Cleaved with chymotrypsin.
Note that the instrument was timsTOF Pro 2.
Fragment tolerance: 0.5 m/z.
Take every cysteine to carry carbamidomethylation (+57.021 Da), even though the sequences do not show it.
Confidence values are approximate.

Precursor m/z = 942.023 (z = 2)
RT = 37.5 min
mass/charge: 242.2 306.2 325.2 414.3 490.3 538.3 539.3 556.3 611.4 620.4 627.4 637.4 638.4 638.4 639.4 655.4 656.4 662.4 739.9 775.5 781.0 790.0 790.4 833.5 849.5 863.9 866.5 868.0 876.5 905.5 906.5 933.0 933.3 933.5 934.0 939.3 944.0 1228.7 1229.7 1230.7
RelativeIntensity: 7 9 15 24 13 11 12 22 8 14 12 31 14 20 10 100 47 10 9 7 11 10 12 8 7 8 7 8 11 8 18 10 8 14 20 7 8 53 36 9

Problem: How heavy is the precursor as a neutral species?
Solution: That works out to 1882.031 Da: (m/z − 1.00728) × 2.

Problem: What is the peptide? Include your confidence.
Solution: LQTVNVPIIDGAKEVSSL
Confidence in the match: near certain, 99%

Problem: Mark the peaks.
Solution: 655.4 (b6), 1228.7 (y12), 656.4 (b6 M+1), 1229.7 (y12 M+1), 637.4 (b6-H2O), 414.3 (a4), 556.3 (b5), 325.2 (b3-H2O), 539.3 (b5-NH3), 627.4 (a6), 790.4 (y8), 876.5 (b17^2 or y17-H2O^2), 538.3 (b5-H2O), 662.4 (y6), 933.0 (precursor-H2O^2), 739.9 (b14^2), 306.2 (y3), 905.5 (y9), 242.2 (b2)

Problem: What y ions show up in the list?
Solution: y3, y6, y8, y9 and y12.